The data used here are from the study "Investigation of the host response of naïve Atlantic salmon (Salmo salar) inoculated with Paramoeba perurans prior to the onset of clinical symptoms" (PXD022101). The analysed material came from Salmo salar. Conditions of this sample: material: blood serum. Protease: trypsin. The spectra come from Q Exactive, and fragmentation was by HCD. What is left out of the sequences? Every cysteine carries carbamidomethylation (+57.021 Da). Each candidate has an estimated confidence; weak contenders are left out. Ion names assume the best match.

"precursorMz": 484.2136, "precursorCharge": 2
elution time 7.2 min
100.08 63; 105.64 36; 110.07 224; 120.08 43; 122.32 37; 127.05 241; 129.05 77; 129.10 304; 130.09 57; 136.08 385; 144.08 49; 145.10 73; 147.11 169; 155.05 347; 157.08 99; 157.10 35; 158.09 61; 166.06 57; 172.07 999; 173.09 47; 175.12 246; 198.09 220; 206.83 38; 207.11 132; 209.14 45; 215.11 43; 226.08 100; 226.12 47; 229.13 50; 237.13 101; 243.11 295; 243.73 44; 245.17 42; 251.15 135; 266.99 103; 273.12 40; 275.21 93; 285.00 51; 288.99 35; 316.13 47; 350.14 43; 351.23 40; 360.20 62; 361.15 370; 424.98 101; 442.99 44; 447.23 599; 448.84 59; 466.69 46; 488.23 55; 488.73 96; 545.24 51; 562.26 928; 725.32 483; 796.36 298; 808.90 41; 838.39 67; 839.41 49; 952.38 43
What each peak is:
| m/z | ion |
|---|---|
| 136.08 | Imm-Y |
| 144.08 | a2 |
| 155.05 | b2-NH3 |
| 158.09 | y1-NH3 |
| 172.07 | b2 |
| 175.12 | y1 |
| 215.11 | a3 |
| 226.08 | b3-NH3 |
| 229.13 | y2-NH3 |
| 243.11 | b3 |
| 273.12 | y5-NH3 2+ |
| 350.14 | internal-AYD |
| 360.20 | y3 |
| 447.23 | y4 |
| 545.24 | y5-NH3 |
| 562.26 | y5 |
| 725.32 | y6 |
| 796.36 | y7 |
Candidate: GNAYDSNAR
Match confidence: 99%
Lower-ranked matches: none in contention
Theoretical neutral mass: 966.4155 Da | Matched intensity: 58% | Cleavages seen: 6 of 8 | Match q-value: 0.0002 | Measured neutral mass: 966.413 Da